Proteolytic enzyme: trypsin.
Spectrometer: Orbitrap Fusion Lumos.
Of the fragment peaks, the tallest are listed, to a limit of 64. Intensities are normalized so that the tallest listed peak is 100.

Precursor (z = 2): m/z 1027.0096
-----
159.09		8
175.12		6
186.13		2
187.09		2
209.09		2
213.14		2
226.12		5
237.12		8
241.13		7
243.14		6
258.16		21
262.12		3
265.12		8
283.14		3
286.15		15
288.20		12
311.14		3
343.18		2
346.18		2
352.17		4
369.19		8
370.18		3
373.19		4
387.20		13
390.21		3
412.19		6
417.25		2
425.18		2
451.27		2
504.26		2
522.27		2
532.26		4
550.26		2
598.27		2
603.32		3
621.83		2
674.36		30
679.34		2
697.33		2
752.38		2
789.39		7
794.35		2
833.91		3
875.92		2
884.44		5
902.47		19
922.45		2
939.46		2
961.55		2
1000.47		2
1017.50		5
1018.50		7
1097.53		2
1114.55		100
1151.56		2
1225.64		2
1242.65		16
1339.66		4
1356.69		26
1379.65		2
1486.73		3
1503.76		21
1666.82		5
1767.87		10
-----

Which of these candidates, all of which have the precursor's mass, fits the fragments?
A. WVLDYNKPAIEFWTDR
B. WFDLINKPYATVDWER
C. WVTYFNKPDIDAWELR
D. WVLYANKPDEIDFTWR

C, which is WVTYFNKPDIDAWELR. The b and y ions that match come to 4 for A, 2 for B, 25 for C and 4 for D.

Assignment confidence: 0.99
Peak assignments: y1+ (175.12) | y2+ (288.20) | y3+ (417.25) | y4+ (603.32) | y5+ (674.36) | y6+ (789.39) | y7+ (902.47) | y8+ (1017.50) | y9+ (1114.55) | y10+ (1242.65) | y10++ (621.83) | y11+ (1356.69) | y12+ (1503.76) | y12++ (752.38) | y13+ (1666.82) | y13++ (833.91) | y14+ (1767.87) | y14++ (884.44) | b2+ (286.15) | b3+ (387.20) | b4+ (550.26) | b5+ (697.33) | b7+ (939.46) | b9+ (1151.56) | b11+ (1379.65) | y8-NH3+ (1000.47) | y9-NH3+ (1097.53) | y11-NH3+ (1339.66) | y12-NH3+ (1486.73) | y14-NH3++ (875.92) | b3-H2O+ (369.19) | b4-H2O+ (532.26) | b6-NH3+ (794.35) | b7-NH3+ (922.45) | a2+ (258.16) | a4+ (522.27) | precursor-NH3++ (1018.50) | TY-CO internal (237.12) | NK internal (243.14) | FN internal (262.12) | TY internal (265.12) | YF-CO internal (283.14) | YF internal (311.14) | FNK internal (390.21) | TYF internal (412.19) | YFN internal (425.18) | imm W (159.09)